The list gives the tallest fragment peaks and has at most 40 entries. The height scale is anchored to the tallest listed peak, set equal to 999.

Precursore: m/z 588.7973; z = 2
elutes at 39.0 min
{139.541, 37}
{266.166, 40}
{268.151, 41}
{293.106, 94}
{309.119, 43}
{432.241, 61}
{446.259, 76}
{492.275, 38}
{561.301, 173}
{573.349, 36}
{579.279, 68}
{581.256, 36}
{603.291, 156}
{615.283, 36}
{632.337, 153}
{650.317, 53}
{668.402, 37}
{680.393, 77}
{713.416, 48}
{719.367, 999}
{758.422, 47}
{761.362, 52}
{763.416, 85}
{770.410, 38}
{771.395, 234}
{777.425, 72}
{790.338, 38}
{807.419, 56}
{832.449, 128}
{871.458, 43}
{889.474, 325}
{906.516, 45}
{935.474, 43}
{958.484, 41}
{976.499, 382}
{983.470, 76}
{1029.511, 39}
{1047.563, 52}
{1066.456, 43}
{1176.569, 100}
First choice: EASGLSADSLAR (99%)
Modifications: none | Elemental formula: C47H81N15O20 | Monoisotopic mass: 1175.5782 Da | Precursor mass error: +1.5 ppm | Share of listed intensity explained: 54% | Measured neutral mass: 1175.580 Da
Matched peaks: y5 at 561.301, y6 +A at 632.337, y7 +S at 719.367, y8 +L at 832.449, y9 +G at 889.474, y10 +S at 976.499, y11 +A at 1047.563, y9-H2O at 871.458, y10-H2O at 958.484

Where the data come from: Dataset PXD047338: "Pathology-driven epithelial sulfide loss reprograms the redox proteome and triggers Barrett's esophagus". Biological source: Homo sapiens. Proteins were digested with trypsin. The instrument used was timsTOF Pro 2.